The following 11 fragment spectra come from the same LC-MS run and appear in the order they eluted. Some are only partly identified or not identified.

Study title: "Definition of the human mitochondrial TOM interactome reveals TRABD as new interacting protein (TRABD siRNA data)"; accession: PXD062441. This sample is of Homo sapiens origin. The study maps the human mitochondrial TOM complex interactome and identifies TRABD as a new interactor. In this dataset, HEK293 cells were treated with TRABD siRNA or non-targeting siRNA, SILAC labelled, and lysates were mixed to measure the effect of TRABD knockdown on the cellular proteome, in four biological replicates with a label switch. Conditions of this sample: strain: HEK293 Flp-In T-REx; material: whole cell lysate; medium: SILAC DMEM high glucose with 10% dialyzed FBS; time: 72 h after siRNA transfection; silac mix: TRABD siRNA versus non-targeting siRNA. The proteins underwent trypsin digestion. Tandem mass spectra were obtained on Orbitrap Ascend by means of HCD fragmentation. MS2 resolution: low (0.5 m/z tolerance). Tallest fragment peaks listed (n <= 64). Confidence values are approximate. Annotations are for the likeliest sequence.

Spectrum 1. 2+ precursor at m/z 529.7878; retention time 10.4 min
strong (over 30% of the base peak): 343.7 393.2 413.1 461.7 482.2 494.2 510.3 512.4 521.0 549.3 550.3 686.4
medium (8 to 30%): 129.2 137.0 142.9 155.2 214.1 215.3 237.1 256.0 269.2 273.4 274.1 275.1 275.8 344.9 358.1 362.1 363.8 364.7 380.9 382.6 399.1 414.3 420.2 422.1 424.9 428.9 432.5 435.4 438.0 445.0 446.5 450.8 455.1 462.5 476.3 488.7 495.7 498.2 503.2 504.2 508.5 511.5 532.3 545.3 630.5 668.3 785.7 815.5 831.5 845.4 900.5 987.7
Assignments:
* 155.2 = y1
* 420.2 = y3
* 549.3 = y4
* 686.4 = y5
* 343.7 = y5(2+)
* 785.7 = y6
* 393.2 = y6(2+)
* 900.5 = y7
* 450.8 = y7(2+)
* 987.7 = y8
* 494.2 = y8(2+)
* 274.1 = b3
* 510.3 = b5
* 137.0 = y1-18
* 532.3 = y4-17
* 256.0 = b3-18 or b5(2+)
* 521.0 = precursor-18(2+)
* 550.3 = y4 13C
What it could be:
1. ASDVHEVR[Label:13C(6)15N(4)]K[Label:13C(6)15N(2)]: 99%
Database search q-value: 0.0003 | From protein: Pyruvate kinase PKM (PKM, P14618) | Residues: 248-256 | Neutral mass: 1057.561 Da | Order taken from the database: V7-R8

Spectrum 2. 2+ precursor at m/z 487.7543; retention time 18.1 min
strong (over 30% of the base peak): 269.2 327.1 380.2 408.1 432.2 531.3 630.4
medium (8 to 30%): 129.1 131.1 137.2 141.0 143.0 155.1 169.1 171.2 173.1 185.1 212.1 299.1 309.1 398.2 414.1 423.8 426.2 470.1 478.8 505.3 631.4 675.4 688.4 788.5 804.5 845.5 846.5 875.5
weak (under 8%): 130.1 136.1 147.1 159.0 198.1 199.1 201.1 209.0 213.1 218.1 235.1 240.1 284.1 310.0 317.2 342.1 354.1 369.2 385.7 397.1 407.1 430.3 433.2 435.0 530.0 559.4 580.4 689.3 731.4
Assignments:
* 155.1 = y1
* 212.1 = y2
* 269.2 = y3
* 432.2 = y4
* 531.3 = y5
* 630.4 = y6
* 731.4 = y7
* 788.5 = y8
* 845.5 = y9
* 137.2 = y1-18
* 169.1 = b2-18
* 327.1 = b4-18
* 426.2 = b5-18
* 688.4 = b7-18
* 159.0 = a2
* 317.2 = a4
* 478.8 = precursor-18(2+)
* 136.1 = immonium Y
* 433.2 = y4 13C
* 631.4 = y6 13C
* 689.3 = b7-18 13C
What it could be:
1. EGGTVVYGGK[Label:13C(6)15N(2)]: 99%
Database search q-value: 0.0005 | From protein: Alpha-aminoadipic semialdehyde dehydrogenase (ALDH7A1, P49419) | Residues: 391-400 | Neutral mass: 973.494 Da | Order taken from the database: none

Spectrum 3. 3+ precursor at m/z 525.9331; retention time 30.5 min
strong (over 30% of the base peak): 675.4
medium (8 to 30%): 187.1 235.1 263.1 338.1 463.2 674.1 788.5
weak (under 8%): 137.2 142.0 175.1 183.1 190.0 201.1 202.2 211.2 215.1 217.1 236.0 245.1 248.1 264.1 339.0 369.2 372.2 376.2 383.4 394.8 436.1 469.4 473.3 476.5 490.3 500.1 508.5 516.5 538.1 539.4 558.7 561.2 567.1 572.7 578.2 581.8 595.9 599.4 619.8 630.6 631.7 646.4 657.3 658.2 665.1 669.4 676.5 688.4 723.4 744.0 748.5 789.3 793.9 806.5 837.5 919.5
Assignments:
* 675.4 = y5
* 572.7 = y9(2+)
* 137.2 = y1-18
* 338.1 = b6(2+) or y5(2+)
* 788.5 = y6 or b7
* 676.5 = y5 13C
What it could be:
1. STDELEIIDEYIK[Label:13C(6)15N(2)]: 35%
Neutral mass: 1574.777 Da

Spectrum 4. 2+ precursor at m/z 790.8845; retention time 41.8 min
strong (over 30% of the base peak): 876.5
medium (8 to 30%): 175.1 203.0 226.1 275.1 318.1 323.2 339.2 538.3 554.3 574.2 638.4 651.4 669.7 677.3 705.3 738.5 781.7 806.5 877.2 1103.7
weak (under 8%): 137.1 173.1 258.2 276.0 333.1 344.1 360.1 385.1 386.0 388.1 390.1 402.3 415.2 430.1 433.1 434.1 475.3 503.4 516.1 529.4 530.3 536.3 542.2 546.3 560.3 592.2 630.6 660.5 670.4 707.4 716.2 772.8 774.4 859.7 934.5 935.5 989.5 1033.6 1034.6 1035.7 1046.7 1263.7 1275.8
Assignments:
* 226.1 = y2
* 323.2 = y3
* 538.3 = y5
* 651.4 = y6
* 876.5 = y8
* 989.5 = y9
* 1046.7 = y10
* 1103.7 = y11
* 1263.7 = y12
* 203.0 = b2
* 318.1 = b3
* 592.2 = b6
* 705.3 = b7
* 137.1 = y1-18
* 574.2 = b6-18
* 175.1 = a2
* 677.3 = a7
* 774.4 = a8
* 781.7 = precursor-18(2+)
What it could be:
1. MADC[Carbamidomethyl]GGLPQISQPAK[Label:13C(6)15N(2)]: 99%
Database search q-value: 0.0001 | From protein: Protein NDRG1 (NDRG1, Q92597) | Residues: 286-300 | Neutral mass: 1579.754 Da | Order taken from the database: M1-A2, P8-Q9, S11-Q12, A14-K15

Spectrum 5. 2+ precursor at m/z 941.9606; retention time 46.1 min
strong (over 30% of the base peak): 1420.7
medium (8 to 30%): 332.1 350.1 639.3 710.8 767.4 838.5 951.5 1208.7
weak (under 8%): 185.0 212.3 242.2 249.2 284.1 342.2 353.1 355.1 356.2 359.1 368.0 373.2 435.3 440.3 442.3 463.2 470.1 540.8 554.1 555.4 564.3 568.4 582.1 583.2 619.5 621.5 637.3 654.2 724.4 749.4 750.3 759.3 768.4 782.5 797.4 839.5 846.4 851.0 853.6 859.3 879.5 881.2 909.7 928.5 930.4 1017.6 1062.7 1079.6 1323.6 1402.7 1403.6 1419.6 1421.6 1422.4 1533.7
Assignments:
* 185.0 = y1
* 242.2 = y2
* 356.2 = y3
* 639.3 = y6
* 767.4 = y7
* 838.5 = y8
* 951.5 = y9
* 1079.6 = y10
* 1208.7 = y11
* 1323.6 = y12
* 1420.7 = y13
* 710.8 = y13(2+)
* 350.1 = b3
* 463.2 = b4
* 564.3 = y5-18
* 749.4 = y7-18
* 1402.7 = y13-18
* 332.1 = b3-18
* 435.3 = a4
* 1017.6 = a9
* 768.4 = y7 13C
* 839.5 = y8 13C
* 1421.6 = y13 13C
What it could be:
1. VSYIPDEQIAQGPENGR[Label:13C(6)15N(4)]: 99%
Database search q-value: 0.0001 | From protein: Insulin-like growth factor 2 mRNA-binding protein 1 (IGF2BP1, Q9NZI8) | Residues: 151-167 | Neutral mass: 1881.907 Da | Order taken from the database: V1-Y3, G12-E14

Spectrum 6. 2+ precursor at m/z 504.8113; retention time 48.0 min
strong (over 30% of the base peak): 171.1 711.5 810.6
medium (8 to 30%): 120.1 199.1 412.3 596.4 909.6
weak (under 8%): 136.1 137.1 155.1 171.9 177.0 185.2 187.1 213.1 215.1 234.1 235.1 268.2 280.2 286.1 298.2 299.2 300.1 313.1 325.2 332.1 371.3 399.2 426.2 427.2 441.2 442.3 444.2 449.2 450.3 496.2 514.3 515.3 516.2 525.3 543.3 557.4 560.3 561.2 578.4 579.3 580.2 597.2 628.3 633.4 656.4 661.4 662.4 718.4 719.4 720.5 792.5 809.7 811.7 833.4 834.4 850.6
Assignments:
* 155.1 = y1
* 325.2 = y3
* 412.3 = y4
* 525.3 = y5
* 596.4 = y6
* 711.5 = y7
* 810.6 = y8
* 909.6 = y9
* 199.1 = b2
* 298.2 = b3
* 137.1 = y1-18
* 578.4 = y6-18
* 792.5 = y8-18
* 171.1 = a2
* 597.2 = y6 13C
* 811.7 = y8 13C
What it could be:
1. VVVDALSGLK[Label:13C(6)15N(2)]: 99%
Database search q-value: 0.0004 | From protein: Creatine kinase U-type, mitochondrial (CKMT1A, P12532) | Residues: 190-199 | Neutral mass: 1007.608 Da | Order taken from the database: G8-L9

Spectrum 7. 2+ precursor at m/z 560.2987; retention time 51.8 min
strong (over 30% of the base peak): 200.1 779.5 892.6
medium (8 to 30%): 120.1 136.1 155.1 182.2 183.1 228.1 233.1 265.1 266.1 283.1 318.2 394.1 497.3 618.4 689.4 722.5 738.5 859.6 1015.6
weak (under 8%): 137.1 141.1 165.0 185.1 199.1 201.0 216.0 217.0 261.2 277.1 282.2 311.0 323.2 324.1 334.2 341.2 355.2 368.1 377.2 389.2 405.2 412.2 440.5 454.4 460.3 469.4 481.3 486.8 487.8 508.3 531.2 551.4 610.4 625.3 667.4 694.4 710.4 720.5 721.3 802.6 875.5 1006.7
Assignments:
* 155.1 = y1
* 283.1 = y2
* 412.2 = y3
* 722.5 = y5
* 779.5 = y6
* 892.6 = y7
* 228.1 = b2
* 341.2 = b3
* 265.1 = y2-18
* 266.1 = y2-17
* 394.1 = y3-18
* 323.2 = b3-18
* 324.1 = b3-17
* 200.1 = a2
* 551.4 = precursor-18(2+)
* 120.1 = immonium F
* 136.1 = immonium Y
What it could be:
1. NIIGYFEQK[Label:13C(6)15N(2)]: 99%
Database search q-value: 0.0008 | From protein: Endoplasmic reticulum resident protein 44 (ERP44, Q9BS26) | Residues: 162-170 | Neutral mass: 1118.583 Da | Order taken from the database: N1-I2, Y5-F6

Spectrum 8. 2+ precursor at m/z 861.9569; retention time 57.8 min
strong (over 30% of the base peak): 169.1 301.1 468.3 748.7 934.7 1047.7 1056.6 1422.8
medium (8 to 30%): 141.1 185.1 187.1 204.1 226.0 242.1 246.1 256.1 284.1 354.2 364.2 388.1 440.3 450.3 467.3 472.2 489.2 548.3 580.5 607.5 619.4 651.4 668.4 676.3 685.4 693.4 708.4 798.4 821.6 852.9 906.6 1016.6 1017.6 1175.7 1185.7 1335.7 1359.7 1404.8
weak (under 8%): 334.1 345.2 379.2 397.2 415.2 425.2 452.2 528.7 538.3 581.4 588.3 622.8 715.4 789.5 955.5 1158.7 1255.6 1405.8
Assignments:
* 204.1 = y2
* 301.1 = y3
* 388.1 = y4
* 548.3 = y5
* 676.3 = y6
* 789.5 = y7
* 1255.6 = y11
* 397.2 = b3
* 468.3 = b4
* 693.4 = b6
* 821.6 = b7
* 934.7 = b8
* 1047.7 = b9
* 1175.7 = b10
* 588.3 = b10(2+)
* 1335.7 = b11
* 668.4 = b11(2+)
* 1422.8 = b12
* 187.1 = y2-17
* 284.1 = y3-17
* 379.2 = b3-18
* 450.3 = b4-18
* 1404.8 = b12-18
* 440.3 = a4
* 906.6 = a8
* 852.9 = precursor-18(2+)
What it could be:
1. K[Label:13C(6)15N(2)]LFAPQQILQC[Carbamidomethyl]SPAN: 99%
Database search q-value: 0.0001 | From protein: Thymidine kinase, cytosolic (TK1, P04183) | Residues: 220-234 | Neutral mass: 1721.899 Da | Order taken from the database: K1-F3, P5-Q6, A14-N15

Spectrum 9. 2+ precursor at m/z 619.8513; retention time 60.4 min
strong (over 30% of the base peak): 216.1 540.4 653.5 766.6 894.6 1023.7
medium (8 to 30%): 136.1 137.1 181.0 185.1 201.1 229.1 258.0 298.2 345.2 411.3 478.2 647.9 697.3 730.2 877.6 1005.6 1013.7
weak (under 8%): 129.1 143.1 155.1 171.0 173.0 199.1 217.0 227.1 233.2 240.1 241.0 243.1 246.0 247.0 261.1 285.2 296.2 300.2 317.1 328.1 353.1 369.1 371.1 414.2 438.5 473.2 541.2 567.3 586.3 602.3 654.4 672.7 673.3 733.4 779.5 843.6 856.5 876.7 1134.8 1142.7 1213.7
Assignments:
* 185.1 = y1
* 298.2 = y2
* 411.3 = y3
* 540.4 = y4
* 653.5 = y5
* 766.6 = y6
* 894.6 = y7
* 1023.7 = y8
* 216.1 = b2
* 345.2 = b3
* 473.2 = b4
* 586.3 = b5
* 876.7 = y7-18
* 877.6 = y7-17
* 1005.6 = y8-18
* 199.1 = b2-17
* 328.1 = b3-17
* 317.1 = a3
* 541.2 = y4 13C
* 654.4 = y5 13C
What it could be:
1. SQEQILEILR[Label:13C(6)15N(4)]: 99%
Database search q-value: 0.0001 | From protein: Nucleoprotein TPR (TPR, P12270) | Residues: 1192-1201 | Neutral mass: 1237.688 Da | Order taken from the database: S1-Q2

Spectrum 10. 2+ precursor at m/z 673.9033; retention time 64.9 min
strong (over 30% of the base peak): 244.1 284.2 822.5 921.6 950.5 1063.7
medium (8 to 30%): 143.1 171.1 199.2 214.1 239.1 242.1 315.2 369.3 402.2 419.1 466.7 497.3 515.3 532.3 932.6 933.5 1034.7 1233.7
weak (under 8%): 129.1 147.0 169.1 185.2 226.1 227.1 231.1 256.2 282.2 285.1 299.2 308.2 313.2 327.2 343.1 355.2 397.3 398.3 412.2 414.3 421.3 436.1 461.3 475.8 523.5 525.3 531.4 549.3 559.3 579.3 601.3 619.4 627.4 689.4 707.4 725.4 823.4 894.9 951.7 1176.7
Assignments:
* 185.2 = y1
* 497.3 = y4
* 725.4 = y6
* 921.6 = y8
* 461.3 = y8(2+)
* 143.1 = b2
* 214.1 = b3
* 707.4 = y6-18
* 822.5 = a9
* 1034.7 = y9 or b11
What it could be:
1. AAAVLPVLDLAQR[Label:13C(6)15N(4)]: 65%
Neutral mass: 1345.792 Da

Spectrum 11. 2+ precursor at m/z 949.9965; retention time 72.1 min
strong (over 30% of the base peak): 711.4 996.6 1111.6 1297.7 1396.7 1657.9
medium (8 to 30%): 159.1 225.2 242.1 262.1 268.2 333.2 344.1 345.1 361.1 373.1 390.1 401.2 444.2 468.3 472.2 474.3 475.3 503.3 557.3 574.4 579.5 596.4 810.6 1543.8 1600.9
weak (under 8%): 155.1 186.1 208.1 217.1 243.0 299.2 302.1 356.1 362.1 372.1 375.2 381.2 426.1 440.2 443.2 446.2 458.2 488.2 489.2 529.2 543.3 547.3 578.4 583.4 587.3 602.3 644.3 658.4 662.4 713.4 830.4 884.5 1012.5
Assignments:
* 155.1 = y1
* 268.2 = y2
* 381.2 = y3
* 468.3 = y4
* 596.4 = y5
* 711.4 = y6
* 810.6 = y7
* 996.6 = y8
* 1111.6 = y9
* 1297.7 = y10
* 1396.7 = y11
* 1543.8 = y12
* 1600.9 = y13
* 1657.9 = y14
* 242.1 = b2
* 299.2 = b3
* 356.1 = b4
* 503.3 = b5
* 602.3 = b6
* 578.4 = y5-18
* 884.5 = y15-18(2+)
* 225.2 = b2-17
* 574.4 = a6
* 159.1 = immonium W
What it could be:
1. LQGGFVWDWVDQSLIK[Label:13C(6)15N(2)]: 99%
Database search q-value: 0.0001 | From protein: Beta-galactosidase (lacZ, P00722) | Residues: 563-578 | Neutral mass: 1897.978 Da | Order taken from the database: L1-Q2